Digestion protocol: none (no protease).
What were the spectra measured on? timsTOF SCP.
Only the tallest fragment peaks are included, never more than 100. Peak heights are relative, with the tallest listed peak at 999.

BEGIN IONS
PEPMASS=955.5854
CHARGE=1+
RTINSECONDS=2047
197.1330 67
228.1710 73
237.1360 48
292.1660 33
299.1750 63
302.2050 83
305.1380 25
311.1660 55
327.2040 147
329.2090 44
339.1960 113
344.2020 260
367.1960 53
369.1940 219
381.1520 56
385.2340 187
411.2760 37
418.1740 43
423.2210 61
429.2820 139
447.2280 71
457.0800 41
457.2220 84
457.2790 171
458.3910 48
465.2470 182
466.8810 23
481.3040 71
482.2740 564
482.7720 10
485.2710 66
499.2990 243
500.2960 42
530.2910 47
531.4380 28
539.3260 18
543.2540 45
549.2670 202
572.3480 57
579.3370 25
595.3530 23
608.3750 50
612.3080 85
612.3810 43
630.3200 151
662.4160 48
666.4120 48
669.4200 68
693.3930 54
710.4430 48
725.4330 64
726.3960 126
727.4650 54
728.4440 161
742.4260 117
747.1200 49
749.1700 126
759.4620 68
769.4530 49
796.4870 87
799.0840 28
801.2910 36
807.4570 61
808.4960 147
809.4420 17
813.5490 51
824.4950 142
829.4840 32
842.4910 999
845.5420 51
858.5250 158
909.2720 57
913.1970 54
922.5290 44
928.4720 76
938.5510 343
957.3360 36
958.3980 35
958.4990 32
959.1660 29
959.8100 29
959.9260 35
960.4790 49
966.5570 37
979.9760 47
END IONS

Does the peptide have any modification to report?
No modifications to list.

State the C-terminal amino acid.
L/I = leucine or isoleucine.

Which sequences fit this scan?
PVFLPRNL [0.99]

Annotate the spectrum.
b2 at 197.1330, b3 at 344.2020, b4 at 457.2790, y4-NH3 at 482.2740, y4 at 499.2990, y4 13C at 500.2960, y5-NH3 at 595.3530, y5 at 612.3810, b6-NH3 at 693.3930, b6 at 710.4430, y6-NH3 at 742.4260, y6 at 759.4620, a7 at 796.4870, b7-NH3 at 807.4570, b7 at 824.4950, y7 at 858.5250, parent-NH3 at 938.5510